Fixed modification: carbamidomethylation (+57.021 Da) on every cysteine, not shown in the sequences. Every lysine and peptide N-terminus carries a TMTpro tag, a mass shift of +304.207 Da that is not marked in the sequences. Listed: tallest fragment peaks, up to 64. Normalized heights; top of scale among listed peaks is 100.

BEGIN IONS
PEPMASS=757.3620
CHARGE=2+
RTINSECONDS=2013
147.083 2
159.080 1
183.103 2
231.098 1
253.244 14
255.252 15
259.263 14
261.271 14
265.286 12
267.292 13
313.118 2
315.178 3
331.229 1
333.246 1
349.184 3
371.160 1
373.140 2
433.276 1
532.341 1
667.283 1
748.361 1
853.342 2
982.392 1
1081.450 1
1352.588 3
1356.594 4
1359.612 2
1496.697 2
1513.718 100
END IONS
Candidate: QVEGEASCSSR (high)
Modified residues: only the fixed ones
Elemental formula: C53[13C]7H101N17[15N]2O24S
Monoisotopic mass: 1512.7163 Da
Mass error: -4.5 ppm
Bonds covered: 5 of 10
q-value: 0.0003
Order not shown by the fragments: G4-E5, A6-C8, S9-R11
Matched peaks: 349.184 -> y3 | 433.276 -> b1 | 532.341 -> b2 | 667.283 -> y6 | 748.361 -> parent-H2O(2+) | 853.342 -> y8 | 982.392 -> y9 | 1081.450 -> y10 | 1513.718 -> parent

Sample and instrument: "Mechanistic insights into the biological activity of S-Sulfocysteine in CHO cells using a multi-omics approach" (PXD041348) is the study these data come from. Derived from Cricetulus griseus. Protease: trypsin. Measured on timsTOF Pro.